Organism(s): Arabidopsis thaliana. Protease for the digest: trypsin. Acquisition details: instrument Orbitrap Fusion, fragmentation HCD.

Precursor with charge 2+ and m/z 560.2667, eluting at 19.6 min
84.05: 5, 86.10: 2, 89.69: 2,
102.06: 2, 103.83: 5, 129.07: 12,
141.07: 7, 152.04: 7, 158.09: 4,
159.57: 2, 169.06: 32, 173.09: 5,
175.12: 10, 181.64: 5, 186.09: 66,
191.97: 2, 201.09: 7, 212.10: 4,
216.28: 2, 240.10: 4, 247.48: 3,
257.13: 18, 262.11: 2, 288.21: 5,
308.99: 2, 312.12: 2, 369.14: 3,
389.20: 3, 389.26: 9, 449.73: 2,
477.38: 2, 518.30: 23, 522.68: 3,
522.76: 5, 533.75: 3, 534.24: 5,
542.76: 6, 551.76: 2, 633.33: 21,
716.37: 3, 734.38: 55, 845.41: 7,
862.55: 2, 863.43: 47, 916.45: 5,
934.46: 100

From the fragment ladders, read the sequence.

For precursor m/z 560.2667 and charge 2+: neutral mass 1118.519 Da.

Here is the y series, read from the C-terminus and starting from water plus a proton (19.018):
y1 175.12: +156.10 = R
y2 288.21: +113.09 = L/I
y3 389.26: +101.05 = T
y4 518.30: +129.04 = E
y5 633.33: +115.03 = D
y6 734.38: +101.05 = T
y7 863.43: +129.05 = E
y8 934.46: +71.03 = A
The last y ion falls 185.07 short of MH+, which corresponds to maybe A + N, or G + Q; order not shown

b ladder (N-terminus first), start = proton (1.007):
b2 186.09: +185.08 = maybe A + N, or G + Q; order not shown
b3 257.13: +71.04 = A

What the steps support is {185.08}AETDETLR; they leave the rest open. Read L as L or I.

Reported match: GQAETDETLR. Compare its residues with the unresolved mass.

The gap of 185.08 is GQ, calculated 185.080.
Whole peptide: calculated 1118.520 Da, measured 1118.519.

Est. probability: 99%
Ions assigned:
| m/z | ion |
|---|---|
| 84.05 | imm(E-H2O) |
| 86.10 | imm(L/I) |
| 102.06 | imm(E) |
| 158.09 | a_2 |
| 169.06 | b_2-NH3 |
| 173.09 | int. AE-CO |
| 175.12 | y_1 |
| 186.09 | b_2 |
| 201.09 | int. AE |
| 240.10 | b_3-NH3 |
| 257.13 | b_3 |
| 288.21 | y_2 |
| 369.14 | b_4-NH3 |
| 389.26 | y_3 |
| 518.30 | y_4 |
| 522.76 | y_9-H2O^2 |
| 551.76 | prec-NH3^2 |
| 633.33 | y_5 |
| 716.37 | y_6-H2O |
| 734.38 | y_6 |
| 845.41 | y_7-H2O |
| 863.43 | y_7 |
| 916.45 | y_8-H2O |
| 934.46 | y_8 |